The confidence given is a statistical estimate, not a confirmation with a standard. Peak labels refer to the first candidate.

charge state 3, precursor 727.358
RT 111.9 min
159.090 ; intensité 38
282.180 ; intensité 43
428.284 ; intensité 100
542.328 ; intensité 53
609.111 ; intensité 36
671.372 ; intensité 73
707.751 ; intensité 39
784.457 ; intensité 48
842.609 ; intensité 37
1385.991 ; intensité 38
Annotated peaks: 428.284 y3; 671.372 y5; 542.328 y4; 784.457 y6; 282.180 internal PK(prop); 159.090 imm. W
Sequence: GITWGEDTLMEYLENPK(prop)K (prob. 35%)
Observed mass: 2179.052 Da

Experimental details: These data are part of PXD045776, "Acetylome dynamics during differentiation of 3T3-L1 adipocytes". Material from Mus musculus was analysed. The sample: strain: 3T3-L1; material: differentiating adipocyte cells; extract: acetyl-lysine peptide immunoaffinity enrichment. The peptides result from digestion with trypsin. The mass spectrometer was Q Exactive HF.